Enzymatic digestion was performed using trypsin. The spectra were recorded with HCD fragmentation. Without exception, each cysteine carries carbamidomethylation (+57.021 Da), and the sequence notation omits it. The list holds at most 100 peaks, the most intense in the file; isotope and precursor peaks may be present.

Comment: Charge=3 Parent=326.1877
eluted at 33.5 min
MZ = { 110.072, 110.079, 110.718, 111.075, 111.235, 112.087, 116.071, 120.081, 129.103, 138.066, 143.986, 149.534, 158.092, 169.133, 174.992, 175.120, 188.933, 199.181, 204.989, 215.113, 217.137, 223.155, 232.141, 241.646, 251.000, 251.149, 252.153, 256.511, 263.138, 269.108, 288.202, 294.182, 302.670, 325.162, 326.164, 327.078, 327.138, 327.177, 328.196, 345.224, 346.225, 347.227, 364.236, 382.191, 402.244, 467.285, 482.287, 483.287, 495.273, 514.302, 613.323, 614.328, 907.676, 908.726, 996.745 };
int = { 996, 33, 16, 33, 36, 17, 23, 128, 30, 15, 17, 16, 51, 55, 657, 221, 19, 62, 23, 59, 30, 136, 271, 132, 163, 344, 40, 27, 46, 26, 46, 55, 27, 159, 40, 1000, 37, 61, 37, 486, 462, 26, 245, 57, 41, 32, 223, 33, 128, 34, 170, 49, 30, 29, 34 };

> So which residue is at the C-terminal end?
Arginine, i.e. R.

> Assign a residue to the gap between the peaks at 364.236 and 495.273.
The gap is 131.037, which matches methionine (M), residue mass 131.040.

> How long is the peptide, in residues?
Residue count: 8.

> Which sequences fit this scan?
  HLLMHLGR: 99%

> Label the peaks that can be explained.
{"110.072": "imm H", "345.224": "y3", "251.149": "b2", "232.141": "y2", "364.236": "b3", "482.287": "y4", "175.120": "y1", "613.323": "y5", "223.155": "a2", "241.646": "y4²⁺", "495.273": "b4", "215.113": "y2-NH3", "382.191": "internal LMH", "158.092": "y1-NH3", "614.328": "y5 iso1", "252.153": "b2 iso1", "328.196": "y3-NH3", "483.287": "y4 iso1", "111.075": "imm H iso1", "269.108": "internal MH", "112.087": "imm R-NH3"}

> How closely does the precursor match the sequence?
The computed m/z is 326.1885; the error is therefore -2.4 ppm.

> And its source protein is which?
C-C chemokine receptor type 3 (CCR3, P51677), residues 319 to 326.